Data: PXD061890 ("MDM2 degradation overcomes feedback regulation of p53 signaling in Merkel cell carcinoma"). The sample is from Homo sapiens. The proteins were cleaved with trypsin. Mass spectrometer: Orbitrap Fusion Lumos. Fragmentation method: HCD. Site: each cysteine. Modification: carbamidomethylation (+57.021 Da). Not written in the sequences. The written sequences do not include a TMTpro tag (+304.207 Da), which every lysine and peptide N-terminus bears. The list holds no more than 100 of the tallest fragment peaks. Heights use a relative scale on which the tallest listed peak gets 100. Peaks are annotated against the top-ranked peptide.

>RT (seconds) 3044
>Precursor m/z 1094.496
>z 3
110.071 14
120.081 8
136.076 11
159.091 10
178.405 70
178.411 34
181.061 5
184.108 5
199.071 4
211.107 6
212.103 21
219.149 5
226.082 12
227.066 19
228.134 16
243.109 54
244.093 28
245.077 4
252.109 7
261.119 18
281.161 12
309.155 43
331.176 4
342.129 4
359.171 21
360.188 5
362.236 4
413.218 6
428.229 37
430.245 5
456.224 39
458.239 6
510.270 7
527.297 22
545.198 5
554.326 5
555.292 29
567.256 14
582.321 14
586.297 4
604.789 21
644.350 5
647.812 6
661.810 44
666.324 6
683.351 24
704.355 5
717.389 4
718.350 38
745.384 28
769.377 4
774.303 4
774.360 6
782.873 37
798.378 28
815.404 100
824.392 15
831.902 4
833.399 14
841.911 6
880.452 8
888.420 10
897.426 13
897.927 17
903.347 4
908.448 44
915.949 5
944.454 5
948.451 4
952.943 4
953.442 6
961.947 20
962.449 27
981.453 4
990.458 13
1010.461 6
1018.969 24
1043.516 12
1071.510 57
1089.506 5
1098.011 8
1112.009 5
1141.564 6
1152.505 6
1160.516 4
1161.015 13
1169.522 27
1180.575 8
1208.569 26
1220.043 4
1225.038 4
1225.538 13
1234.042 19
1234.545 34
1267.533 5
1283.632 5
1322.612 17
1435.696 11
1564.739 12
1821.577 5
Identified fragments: 815.404 (y7), 1071.510 (b6), 243.109 (y2-H2O), 908.448 (b5), 661.810 (b8++), 309.155 (int PPN), 456.224 (int PPNF), 718.350 (y6), 782.873 (b10++), 1234.545 (b18++ M+1), 555.292 (int PPNFV), 244.093 (y2-NH3), 798.378 (y7-NH3), 745.384 (b4), 962.449 (b13++ M+1), 1169.522 (b17++), 1208.569 (b7), 683.351 (int PPNFVQ), 1018.969 (b15++), 604.789 (b7++), 212.103 (int PN), 359.171 (int PNF), 961.947 (b13++), 227.066 (int DE-H2O), 1234.042 (b18++), 261.119 (y2), 1322.612 (b8), 897.927 (b12++ M+1), 228.134 (int NL), 824.392 (b11-H2O++), 110.071 (imm H), 833.399 (b11++), 582.321 (b3), 897.426 (b12++), 1225.538 (b18-NH3++), 1161.015 (b17-NH3++), 990.458 (b14++), 1564.739 (b10), 1043.516 (a6), 1435.696 (b9), 136.076 (imm Y), 888.420 (b12-H2O++), 159.091 (imm W), 1180.575 (a7), 120.081 (imm F), 880.452 (a5), 252.109 (int HN), 458.239 (int PNFV), 774.360 (b10-NH3++), 1010.461 (b15-NH3++), 953.442 (b13-NH3++), 184.108 (int PN-CO), 1112.009 (b16++), 554.326 (a3), 360.188 (y3), 944.454 (y8), 362.236 (b1), 717.389 (a4), 342.129 (int DEP), 1160.516 (b17-H2O++), 1225.038 (b18-H2O++), 952.943 (b13-H2O++), 981.453 (b14-H2O++), 245.077 (int DE), 586.297 (int PNFVQ)
Call: GGYYYYHNLETQEGGWDEPPNFVQN
Probability: 99%
Calculated mass: 3280.4699 Da | Backbone bonds with an ion: 20 of 24 | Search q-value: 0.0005 | Peptide ends: one end was not made by the enzyme | Order not fixed by the main ion series: G2-Y3, P20-F22, Q24-N25